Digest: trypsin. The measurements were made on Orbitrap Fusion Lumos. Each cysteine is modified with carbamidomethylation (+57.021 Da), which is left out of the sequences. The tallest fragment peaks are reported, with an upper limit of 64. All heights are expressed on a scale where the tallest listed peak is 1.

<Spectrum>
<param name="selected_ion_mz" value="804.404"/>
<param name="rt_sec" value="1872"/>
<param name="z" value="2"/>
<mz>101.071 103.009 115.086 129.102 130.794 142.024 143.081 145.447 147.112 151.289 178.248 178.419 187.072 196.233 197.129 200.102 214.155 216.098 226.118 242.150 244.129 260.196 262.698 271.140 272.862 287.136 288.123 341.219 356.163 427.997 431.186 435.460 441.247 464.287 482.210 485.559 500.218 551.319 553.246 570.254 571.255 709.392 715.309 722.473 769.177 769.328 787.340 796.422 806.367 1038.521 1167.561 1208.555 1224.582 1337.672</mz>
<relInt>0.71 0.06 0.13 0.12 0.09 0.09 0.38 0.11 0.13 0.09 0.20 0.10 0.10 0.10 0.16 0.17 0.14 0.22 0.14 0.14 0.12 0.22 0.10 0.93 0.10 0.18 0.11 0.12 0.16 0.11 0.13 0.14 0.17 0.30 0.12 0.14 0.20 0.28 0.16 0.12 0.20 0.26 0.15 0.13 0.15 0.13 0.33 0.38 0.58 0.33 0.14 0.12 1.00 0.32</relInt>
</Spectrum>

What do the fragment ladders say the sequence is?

From precursor m/z 804.404 and charge 2+, the neutral mass comes to 1606.793 Da.

The y ladder begins at 19.018 (water plus a proton) and is read from the C-terminus:
y1 147.112: +128.094 = K
y2 260.196: +113.084 = L/I
y4 464.287: +204.091 = a gap, perhaps F + G
y5 551.319: +87.032 = S
y7 709.392: +158.073 = a gap, perhaps A + S, or G + T
y8 796.422: +87.030 = S
y10 1038.521: +242.099 = a gap, perhaps N + Q
y11 1167.561: +129.040 = E
y12 1224.582: +57.021 = G
y13 1337.672: +113.090 = L/I
Remainder from the last y ion to MH+: 270.13 = a gap, perhaps N + R

b series (read from the N-terminus; start 1.007, a proton):
b2 143.081: +142.074 = possibly A + A
b3 271.140: +128.059 = Q
b5 441.247: +170.107 = a gap, perhaps A + V, or G + L/I

Combined: <142.074>QLGE<242.099>S<158.073>S<204.091>LK. These steps give only the mass of each gap. L = Leu or Ile.

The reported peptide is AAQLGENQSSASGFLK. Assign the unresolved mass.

The gap of 142.074 is AA, calculated 142.074.
The gap of 242.099 is NQ, calculated 242.102.
The gap of 158.073 is SA, calculated 158.069.
The gap of 204.091 is GF, calculated 204.090.
Calculated mass 1606.795 Da; observed 1606.793 Da.

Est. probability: 0.99
Annotation:
mz,ion
147.11,y1
260.20,y2
464.29,y4
551.32,y5
709.39,y7
796.42,y8
1038.52,y10
1167.56,y11
1224.58,y12
1337.67,y13
143.08,b2
271.14,b3
441.25,b5
129.10,y1-H2O
115.09,a2
187.07,int(GE)
200.10,int(AQ)
214.16,int(QL-CO)
216.10,int(QS)
242.15,int(QL)
101.07,imm(Q)